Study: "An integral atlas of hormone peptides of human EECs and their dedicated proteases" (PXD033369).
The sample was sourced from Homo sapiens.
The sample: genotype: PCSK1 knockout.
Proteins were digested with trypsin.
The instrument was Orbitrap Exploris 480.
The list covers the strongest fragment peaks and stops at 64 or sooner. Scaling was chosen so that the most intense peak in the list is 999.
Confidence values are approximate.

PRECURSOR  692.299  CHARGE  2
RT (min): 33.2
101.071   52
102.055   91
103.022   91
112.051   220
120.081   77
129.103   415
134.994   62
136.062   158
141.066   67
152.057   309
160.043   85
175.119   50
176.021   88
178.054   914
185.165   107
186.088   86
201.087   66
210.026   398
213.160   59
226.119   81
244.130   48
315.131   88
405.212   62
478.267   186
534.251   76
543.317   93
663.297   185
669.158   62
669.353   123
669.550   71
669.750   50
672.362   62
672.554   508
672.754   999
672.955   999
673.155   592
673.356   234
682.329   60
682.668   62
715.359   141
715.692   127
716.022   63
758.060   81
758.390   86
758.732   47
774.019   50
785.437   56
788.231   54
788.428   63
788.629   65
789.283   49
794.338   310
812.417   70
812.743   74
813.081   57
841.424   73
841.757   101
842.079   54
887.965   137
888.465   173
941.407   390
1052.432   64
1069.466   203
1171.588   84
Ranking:
#1 GGAEQFMEETER 90%
Chemical formula: C56H86N16O23S
Intensity explained: 16%
Bonds covered: 8 of 11
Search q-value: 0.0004
Protein match: T-complex protein 1 subunit eta (CCT7, Q99832)
Residues: 376-387
Organism: Homo sapiens
Identified fragments: Q immonium at 101.071, E immonium at 102.055, F immonium at 120.081, y1+ at 175.119, b3+ at 186.088, b4+ at 315.131, y3+ at 405.212, y4+ at 534.251, y5+ at 663.297, y6+ at 794.338, y7+ at 941.407, y8-NH3+ at 1052.432, y8+ at 1069.466